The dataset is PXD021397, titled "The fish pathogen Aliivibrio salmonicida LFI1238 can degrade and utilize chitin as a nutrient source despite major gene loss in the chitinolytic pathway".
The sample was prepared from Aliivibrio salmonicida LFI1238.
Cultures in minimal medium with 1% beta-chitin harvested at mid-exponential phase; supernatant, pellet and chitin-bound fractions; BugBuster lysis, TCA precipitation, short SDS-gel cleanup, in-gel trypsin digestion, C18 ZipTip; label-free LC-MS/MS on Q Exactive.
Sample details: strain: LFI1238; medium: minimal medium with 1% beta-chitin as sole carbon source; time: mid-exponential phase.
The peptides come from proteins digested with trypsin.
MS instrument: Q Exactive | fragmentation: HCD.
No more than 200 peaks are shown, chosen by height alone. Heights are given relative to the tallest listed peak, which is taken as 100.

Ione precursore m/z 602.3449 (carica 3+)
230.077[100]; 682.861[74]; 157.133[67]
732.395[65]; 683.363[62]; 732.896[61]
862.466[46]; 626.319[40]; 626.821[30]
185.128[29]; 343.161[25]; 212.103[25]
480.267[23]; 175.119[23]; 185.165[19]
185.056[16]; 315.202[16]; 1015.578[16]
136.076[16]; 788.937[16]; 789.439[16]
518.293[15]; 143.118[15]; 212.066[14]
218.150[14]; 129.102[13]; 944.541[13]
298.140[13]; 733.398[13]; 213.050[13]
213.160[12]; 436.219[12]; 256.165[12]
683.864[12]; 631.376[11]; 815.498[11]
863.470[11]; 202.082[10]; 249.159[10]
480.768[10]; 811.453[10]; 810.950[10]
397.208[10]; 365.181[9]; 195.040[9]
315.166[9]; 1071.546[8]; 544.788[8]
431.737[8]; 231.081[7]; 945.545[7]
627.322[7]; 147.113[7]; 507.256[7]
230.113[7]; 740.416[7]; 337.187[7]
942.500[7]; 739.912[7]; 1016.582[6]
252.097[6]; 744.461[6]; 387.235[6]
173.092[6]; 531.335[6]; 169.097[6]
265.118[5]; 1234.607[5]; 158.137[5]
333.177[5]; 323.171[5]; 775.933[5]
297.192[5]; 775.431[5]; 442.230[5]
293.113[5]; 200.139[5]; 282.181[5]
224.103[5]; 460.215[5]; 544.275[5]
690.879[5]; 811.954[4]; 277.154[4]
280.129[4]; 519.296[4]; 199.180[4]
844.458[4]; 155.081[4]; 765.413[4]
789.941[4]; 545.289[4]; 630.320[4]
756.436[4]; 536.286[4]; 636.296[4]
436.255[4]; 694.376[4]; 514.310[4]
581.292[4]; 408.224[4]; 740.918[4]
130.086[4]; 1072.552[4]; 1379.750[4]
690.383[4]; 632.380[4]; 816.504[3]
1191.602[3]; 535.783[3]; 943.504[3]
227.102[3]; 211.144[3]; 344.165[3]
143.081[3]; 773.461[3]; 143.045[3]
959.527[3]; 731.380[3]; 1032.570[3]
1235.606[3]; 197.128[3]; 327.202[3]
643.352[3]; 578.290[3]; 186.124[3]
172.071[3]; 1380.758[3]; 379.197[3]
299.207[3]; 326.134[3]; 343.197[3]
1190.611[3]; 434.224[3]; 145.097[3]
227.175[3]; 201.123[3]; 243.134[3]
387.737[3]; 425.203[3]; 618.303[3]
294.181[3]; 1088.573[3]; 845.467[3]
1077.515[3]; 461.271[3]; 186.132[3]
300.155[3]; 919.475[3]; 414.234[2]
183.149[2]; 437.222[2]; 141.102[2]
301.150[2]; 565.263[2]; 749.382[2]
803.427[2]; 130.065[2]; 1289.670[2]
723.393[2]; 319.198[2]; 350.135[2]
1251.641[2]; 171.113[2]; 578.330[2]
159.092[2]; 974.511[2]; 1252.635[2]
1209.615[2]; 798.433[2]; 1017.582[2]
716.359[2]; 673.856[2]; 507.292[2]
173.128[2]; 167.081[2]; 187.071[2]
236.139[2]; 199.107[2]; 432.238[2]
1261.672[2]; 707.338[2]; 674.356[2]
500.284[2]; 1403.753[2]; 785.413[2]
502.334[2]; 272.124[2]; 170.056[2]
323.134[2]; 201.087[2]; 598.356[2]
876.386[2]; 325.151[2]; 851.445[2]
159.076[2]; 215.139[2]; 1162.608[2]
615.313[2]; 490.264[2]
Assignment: AIAAVN[Ammonia-loss]GPIAEALIGKDAK - likely
Neutral mass: 1804.013 Da
Interpreted peaks: y1-H2O = 129.102; y1-NH3 = 130.086; y1 = 147.113; a2 = 157.133; a2 iso1 = 158.137; b2 = 185.128; b2 iso1 = 186.132; y2-H2O = 200.139; y2-NH3 = 201.123; y2 = 218.150; N[Ammonia-loss]GP internal = 252.097; b3 = 256.165; AEA internal = 272.124; PIA internal = 282.181; a4 = 299.207; GKD internal = 301.150; y3-H2O = 315.166; AVN[Ammonia-loss]G internal = 325.151; b4 = 327.202; y3 = 333.177; N[Ammonia-loss]GPI internal = 365.181; IGKD internal = 414.234; y4 = 461.271; y5-H2O = 500.284; y5 = 518.293; y5 iso1 = 519.296; y6 = 631.376; y6 iso1 = 632.380; y14++ = 690.383; y14++ iso1 = 690.879; y15++ = 739.912; y15++ iso1 = 740.416; y15++ iso2 = 740.918; y7 = 744.461; y16++ = 775.431; y16++ iso1 = 775.933; y17++ = 810.950; y17++ iso1 = 811.453; y17++ iso2 = 811.954; y8 = 815.498; y8 iso1 = 816.504; b10-NH3 = 844.458; b10-NH3 iso1 = 845.467; y9 = 944.541; y9 iso1 = 945.545; y10 = 1015.578; y10 iso1 = 1016.582; y10 iso2 = 1017.582; y14 = 1379.750; y14 iso1 = 1380.758